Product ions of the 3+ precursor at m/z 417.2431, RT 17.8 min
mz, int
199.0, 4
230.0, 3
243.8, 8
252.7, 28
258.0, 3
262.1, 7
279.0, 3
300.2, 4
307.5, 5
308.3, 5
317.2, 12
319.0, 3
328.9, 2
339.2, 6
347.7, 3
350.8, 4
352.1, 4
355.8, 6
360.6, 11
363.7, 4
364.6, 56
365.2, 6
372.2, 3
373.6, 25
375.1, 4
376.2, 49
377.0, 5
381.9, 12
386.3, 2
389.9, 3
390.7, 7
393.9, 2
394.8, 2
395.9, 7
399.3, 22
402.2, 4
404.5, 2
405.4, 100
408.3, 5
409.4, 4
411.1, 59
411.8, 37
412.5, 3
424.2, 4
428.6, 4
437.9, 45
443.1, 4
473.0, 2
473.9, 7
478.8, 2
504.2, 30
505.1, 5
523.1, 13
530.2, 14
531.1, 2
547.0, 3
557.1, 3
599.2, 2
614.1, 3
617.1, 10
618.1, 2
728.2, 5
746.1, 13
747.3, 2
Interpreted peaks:
376.2,y1
504.2,y2
252.7,y2²⁺
317.2,y3²⁺
360.6,y4²⁺
443.1,b2
530.2,b3
617.1,b4
746.1,b5
373.6,b5²⁺
437.9,b6²⁺
364.6,b5-H2O²⁺
411.1,prec-H2O³⁺
377.0,y1 iso1
505.1,y2 iso1
531.1,b3 iso1
618.1,b4 iso1
747.3,b5 iso1
Peptide call: [TMT6plex]-NVSSEQK[TMT6plex]
Est. probability: 95%
Mods: a TMT 6/10/11-plex tag on the N-terminus and a TMT 6/10/11-plex tag on K7
Mass error: -0.4 ppm
Matched intensity: 52%
Cleavages seen: 5 of 6
Stretches of unproven order: N1-V2

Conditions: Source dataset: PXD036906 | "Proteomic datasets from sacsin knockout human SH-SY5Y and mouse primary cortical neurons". The sample was taken from Mus musculus. The protein sample was treated with trypsin for digestion. The peptide ions were fragmented by CID. Low-resolution MS/MS; allow 0.5 m/z on fragment masses.